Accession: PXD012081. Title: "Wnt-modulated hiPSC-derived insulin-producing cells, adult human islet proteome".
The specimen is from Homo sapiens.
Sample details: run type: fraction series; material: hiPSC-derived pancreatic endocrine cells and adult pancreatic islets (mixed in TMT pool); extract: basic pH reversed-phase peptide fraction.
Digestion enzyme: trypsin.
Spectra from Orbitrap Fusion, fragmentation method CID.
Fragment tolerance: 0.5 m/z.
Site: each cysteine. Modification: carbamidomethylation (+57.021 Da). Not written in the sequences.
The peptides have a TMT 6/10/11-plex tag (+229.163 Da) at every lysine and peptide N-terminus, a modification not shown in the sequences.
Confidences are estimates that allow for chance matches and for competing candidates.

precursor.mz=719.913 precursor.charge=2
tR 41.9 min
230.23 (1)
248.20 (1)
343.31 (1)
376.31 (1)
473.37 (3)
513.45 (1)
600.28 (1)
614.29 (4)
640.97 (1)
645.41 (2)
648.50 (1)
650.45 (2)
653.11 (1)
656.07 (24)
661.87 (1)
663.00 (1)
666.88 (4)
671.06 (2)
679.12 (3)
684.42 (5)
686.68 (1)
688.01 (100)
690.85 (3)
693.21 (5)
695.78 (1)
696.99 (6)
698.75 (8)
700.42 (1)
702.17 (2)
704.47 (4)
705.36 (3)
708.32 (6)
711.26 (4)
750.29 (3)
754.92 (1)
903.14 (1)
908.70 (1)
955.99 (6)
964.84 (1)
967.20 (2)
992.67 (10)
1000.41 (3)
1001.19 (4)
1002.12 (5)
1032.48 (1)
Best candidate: LM(ox)LQM(ox)NAK (highly likely, 90%)
Mods: oxidation on M2 and oxidation on M5 | Matched intensity: 7% | Bonds covered: 2 of 7 | Observed mass: 1437.811 Da | Residues the ladder does not order: L1-Q4, M5-N6, A7-K8
Peak identities: 708.32 [y4]; 992.67 [b6]